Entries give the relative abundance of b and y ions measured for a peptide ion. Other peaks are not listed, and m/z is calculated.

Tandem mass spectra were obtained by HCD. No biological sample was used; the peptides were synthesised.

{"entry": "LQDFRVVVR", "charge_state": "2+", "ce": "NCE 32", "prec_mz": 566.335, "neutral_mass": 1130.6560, "peak_list": [
  {"mz": 175.119, "intensity": 100, "ion": "y1"},
  {"mz": 242.150, "intensity": 11, "ion": "b2"},
  {"mz": 373.256, "intensity": 6, "ion": "y3"},
  {"mz": 388.250, "intensity": 93, "ion": "y6++"},
  {"mz": 445.764, "intensity": 8, "ion": "y7++"},
  {"mz": 509.793, "intensity": 7, "ion": "y8++"},
  {"mz": 858.483, "intensity": 8, "ion": "b7"},
  {"mz": 890.521, "intensity": 9, "ion": "y7"},
  {"mz": 957.552, "intensity": 23, "ion": "b8"}
]}

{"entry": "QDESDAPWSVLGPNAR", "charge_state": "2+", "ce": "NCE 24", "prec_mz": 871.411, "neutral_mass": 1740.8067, "peak_list": [
  {"mz": 175.119, "intensity": 3, "ion": "y1"},
  {"mz": 244.093, "intensity": 7, "ion": "b2"},
  {"mz": 246.156, "intensity": 2, "ion": "y2"},
  {"mz": 373.135, "intensity": 8, "ion": "b3"},
  {"mz": 457.252, "intensity": 19, "ion": "y4"},
  {"mz": 460.167, "intensity": 3, "ion": "b4"},
  {"mz": 514.273, "intensity": 66, "ion": "y5"},
  {"mz": 548.799, "intensity": 13, "ion": "y10++"},
  {"mz": 575.194, "intensity": 9, "ion": "b5"},
  {"mz": 584.317, "intensity": 4, "ion": "y11++"},
  {"mz": 627.357, "intensity": 44, "ion": "y6"},
  {"mz": 646.231, "intensity": 28, "ion": "b6"},
  {"mz": 726.426, "intensity": 13, "ion": "y7"},
  {"mz": 743.284, "intensity": 2, "ion": "b7"},
  {"mz": 749.868, "intensity": 2, "ion": "y14++"},
  {"mz": 813.458, "intensity": 20, "ion": "y8"},
  {"mz": 929.364, "intensity": 5, "ion": "b8"},
  {"mz": 999.537, "intensity": 6, "ion": "y9"},
  {"mz": 1016.396, "intensity": 3, "ion": "b9"},
  {"mz": 1096.590, "intensity": 100, "ion": "y10"},
  {"mz": 1115.464, "intensity": 8, "ion": "b10"},
  {"mz": 1167.627, "intensity": 16, "ion": "y11"},
  {"mz": 1228.548, "intensity": 11, "ion": "b11"},
  {"mz": 1282.654, "intensity": 6, "ion": "y12"},
  {"mz": 1285.570, "intensity": 4, "ion": "b12"},
  {"mz": 1369.686, "intensity": 7, "ion": "y13"},
  {"mz": 1498.729, "intensity": 2, "ion": "y14"}
]}

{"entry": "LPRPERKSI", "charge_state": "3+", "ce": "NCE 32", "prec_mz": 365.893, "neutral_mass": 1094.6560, "peak_list": [
  {"mz": 439.272, "intensity": 4, "ion": "b7++"},
  {"mz": 443.267, "intensity": 3, "ion": "y7++"},
  {"mz": 482.788, "intensity": 4, "ion": "b8++"},
  {"mz": 491.793, "intensity": 100, "ion": "y8++"},
  {"mz": 503.330, "intensity": 2, "ion": "y4"},
  {"mz": 729.425, "intensity": 14, "ion": "y6"}
]}

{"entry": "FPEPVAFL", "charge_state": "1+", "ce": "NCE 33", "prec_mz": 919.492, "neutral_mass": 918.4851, "peak_list": [
  {"mz": 245.128, "intensity": 38, "ion": "b2"},
  {"mz": 279.170, "intensity": 14, "ion": "y2"},
  {"mz": 350.207, "intensity": 12, "ion": "y3"},
  {"mz": 374.171, "intensity": 67, "ion": "b3"},
  {"mz": 471.224, "intensity": 13, "ion": "b4"},
  {"mz": 546.329, "intensity": 100, "ion": "y5"},
  {"mz": 570.292, "intensity": 40, "ion": "b5"},
  {"mz": 641.329, "intensity": 61, "ion": "b6"},
  {"mz": 675.371, "intensity": 7, "ion": "y6"},
  {"mz": 772.424, "intensity": 13, "ion": "y7"},
  {"mz": 788.398, "intensity": 17, "ion": "b7"}
]}

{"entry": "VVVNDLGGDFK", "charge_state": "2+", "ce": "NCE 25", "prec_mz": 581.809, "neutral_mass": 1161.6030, "peak_list": [
  {"mz": 147.113, "intensity": 2, "ion": "y1"},
  {"mz": 199.144, "intensity": 100, "ion": "b2"},
  {"mz": 294.181, "intensity": 11, "ion": "y2"},
  {"mz": 298.213, "intensity": 12, "ion": "b3"},
  {"mz": 409.208, "intensity": 1, "ion": "y3"},
  {"mz": 412.255, "intensity": 2, "ion": "b4"},
  {"mz": 466.230, "intensity": 3, "ion": "y4"},
  {"mz": 482.740, "intensity": 16, "ion": "y9++"},
  {"mz": 523.251, "intensity": 16, "ion": "y5"},
  {"mz": 527.282, "intensity": 3, "ion": "b5"},
  {"mz": 532.275, "intensity": 4, "ion": "y10++"},
  {"mz": 636.335, "intensity": 9, "ion": "y6"},
  {"mz": 751.362, "intensity": 10, "ion": "y7"},
  {"mz": 865.405, "intensity": 31, "ion": "y8"},
  {"mz": 964.473, "intensity": 70, "ion": "y9"},
  {"mz": 1063.542, "intensity": 5, "ion": "y10"}
]}

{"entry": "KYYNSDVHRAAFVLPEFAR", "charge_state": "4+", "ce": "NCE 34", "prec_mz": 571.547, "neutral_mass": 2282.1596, "peak_list": [
  {"mz": 175.119, "intensity": 13, "ion": "y1"},
  {"mz": 246.156, "intensity": 2, "ion": "y2"},
  {"mz": 292.166, "intensity": 2, "ion": "b2"},
  {"mz": 310.164, "intensity": 34, "ion": "y5++"},
  {"mz": 366.706, "intensity": 2, "ion": "y6++"},
  {"mz": 393.224, "intensity": 19, "ion": "y3"},
  {"mz": 435.883, "intensity": 3, "ion": "b11+++"},
  {"mz": 455.229, "intensity": 2, "ion": "b3"},
  {"mz": 484.905, "intensity": 3, "ion": "b12+++"},
  {"mz": 522.267, "intensity": 20, "ion": "y4"},
  {"mz": 582.283, "intensity": 2, "ion": "b9++"},
  {"mz": 617.802, "intensity": 3, "ion": "b10++"},
  {"mz": 619.320, "intensity": 100, "ion": "y5"},
  {"mz": 653.320, "intensity": 26, "ion": "b11++"},
  {"mz": 707.391, "intensity": 2, "ion": "y12++"},
  {"mz": 726.855, "intensity": 53, "ion": "b12++"},
  {"mz": 732.404, "intensity": 5, "ion": "y6"},
  {"mz": 771.331, "intensity": 3, "ion": "b6"},
  {"mz": 776.389, "intensity": 28, "ion": "b13++"},
  {"mz": 832.931, "intensity": 3, "ion": "b14++"}
]}

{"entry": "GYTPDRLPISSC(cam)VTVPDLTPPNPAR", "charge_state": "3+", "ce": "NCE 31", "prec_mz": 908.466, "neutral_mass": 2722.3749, "peak_list": [
  {"mz": 175.119, "intensity": 4, "ion": "y1"},
  {"mz": 221.092, "intensity": 5, "ion": "b2"},
  {"mz": 322.140, "intensity": 7, "ion": "b3"},
  {"mz": 326.182, "intensity": 14, "ion": "y6++"},
  {"mz": 343.209, "intensity": 5, "ion": "y3"},
  {"mz": 457.252, "intensity": 1, "ion": "y4"},
  {"mz": 539.288, "intensity": 4, "ion": "y10++"},
  {"mz": 554.305, "intensity": 4, "ion": "y5"},
  {"mz": 594.306, "intensity": 1, "ion": "b11++"},
  {"mz": 651.357, "intensity": 43, "ion": "y6"},
  {"mz": 674.322, "intensity": 2, "ion": "b12++"},
  {"mz": 690.321, "intensity": 4, "ion": "b6"},
  {"mz": 752.405, "intensity": 11, "ion": "y7"},
  {"mz": 774.380, "intensity": 3, "ion": "b14++"},
  {"mz": 803.405, "intensity": 7, "ion": "b7"},
  {"mz": 823.914, "intensity": 1, "ion": "b15++"},
  {"mz": 865.489, "intensity": 19, "ion": "y8"},
  {"mz": 900.457, "intensity": 2, "ion": "b8"},
  {"mz": 980.516, "intensity": 5, "ion": "y9"},
  {"mz": 1013.541, "intensity": 11, "ion": "b9"},
  {"mz": 1077.569, "intensity": 100, "ion": "y10"},
  {"mz": 1100.573, "intensity": 5, "ion": "b10"},
  {"mz": 1176.637, "intensity": 5, "ion": "y11"},
  {"mz": 1187.605, "intensity": 4, "ion": "b11"},
  {"mz": 1277.685, "intensity": 9, "ion": "y12"},
  {"mz": 1347.636, "intensity": 2, "ion": "b12"},
  {"mz": 1376.753, "intensity": 2, "ion": "y13"},
  {"mz": 1446.705, "intensity": 2, "ion": "b13"},
  {"mz": 1547.752, "intensity": 2, "ion": "b14"},
  {"mz": 1646.821, "intensity": 4, "ion": "b15"}
]}

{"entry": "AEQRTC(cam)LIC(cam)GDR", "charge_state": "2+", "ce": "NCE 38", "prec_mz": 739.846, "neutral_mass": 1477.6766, "peak_list": [
  {"mz": 175.119, "intensity": 86, "ion": "y1"},
  {"mz": 201.087, "intensity": 16, "ion": "b2"},
  {"mz": 329.146, "intensity": 5, "ion": "b3"},
  {"mz": 347.167, "intensity": 16, "ion": "y3"},
  {"mz": 373.666, "intensity": 2, "ion": "b6++"},
  {"mz": 485.247, "intensity": 11, "ion": "b4"},
  {"mz": 507.198, "intensity": 36, "ion": "y4"},
  {"mz": 575.776, "intensity": 5, "ion": "y9++"},
  {"mz": 586.294, "intensity": 5, "ion": "b5"},
  {"mz": 620.282, "intensity": 25, "ion": "y5"},
  {"mz": 639.806, "intensity": 100, "ion": "y10++"},
  {"mz": 733.366, "intensity": 18, "ion": "y6"},
  {"mz": 746.325, "intensity": 11, "ion": "b6"},
  {"mz": 859.409, "intensity": 20, "ion": "b7"},
  {"mz": 893.397, "intensity": 30, "ion": "y7"},
  {"mz": 972.493, "intensity": 23, "ion": "b8"},
  {"mz": 994.444, "intensity": 45, "ion": "y8"},
  {"mz": 1132.524, "intensity": 7, "ion": "b9"},
  {"mz": 1304.572, "intensity": 27, "ion": "b11"}
]}

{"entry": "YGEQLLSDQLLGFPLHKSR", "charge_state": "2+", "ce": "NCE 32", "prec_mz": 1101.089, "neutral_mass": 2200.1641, "peak_list": [
  {"mz": 175.119, "intensity": 13, "ion": "y1"},
  {"mz": 221.092, "intensity": 9, "ion": "b2"},
  {"mz": 262.151, "intensity": 25, "ion": "y2"},
  {"mz": 350.135, "intensity": 22, "ion": "b3"},
  {"mz": 390.246, "intensity": 29, "ion": "y3"},
  {"mz": 478.193, "intensity": 36, "ion": "b4"},
  {"mz": 527.305, "intensity": 29, "ion": "y4"},
  {"mz": 591.277, "intensity": 29, "ion": "b5"},
  {"mz": 640.389, "intensity": 7, "ion": "y5"},
  {"mz": 704.361, "intensity": 14, "ion": "b6"},
  {"mz": 737.442, "intensity": 100, "ion": "y6"},
  {"mz": 749.412, "intensity": 3, "ion": "y13++"},
  {"mz": 791.393, "intensity": 3, "ion": "b7"},
  {"mz": 805.954, "intensity": 6, "ion": "y14++"},
  {"mz": 862.496, "intensity": 8, "ion": "y15++"},
  {"mz": 884.510, "intensity": 19, "ion": "y7"},
  {"mz": 906.420, "intensity": 11, "ion": "b8"},
  {"mz": 926.526, "intensity": 6, "ion": "y16++"},
  {"mz": 941.532, "intensity": 84, "ion": "y8"},
  {"mz": 991.047, "intensity": 2, "ion": "y17++"},
  {"mz": 1019.558, "intensity": 5, "ion": "y18++"},
  {"mz": 1034.479, "intensity": 6, "ion": "b9"},
  {"mz": 1054.616, "intensity": 53, "ion": "y9"},
  {"mz": 1147.563, "intensity": 9, "ion": "b10"},
  {"mz": 1167.700, "intensity": 27, "ion": "y10"},
  {"mz": 1260.647, "intensity": 4, "ion": "b11"},
  {"mz": 1295.758, "intensity": 35, "ion": "y11"},
  {"mz": 1410.785, "intensity": 25, "ion": "y12"},
  {"mz": 1464.737, "intensity": 2, "ion": "b13"},
  {"mz": 1497.817, "intensity": 69, "ion": "y13"},
  {"mz": 1610.901, "intensity": 36, "ion": "y14"},
  {"mz": 1723.985, "intensity": 9, "ion": "y15"},
  {"mz": 1811.933, "intensity": 2, "ion": "b16"}
]}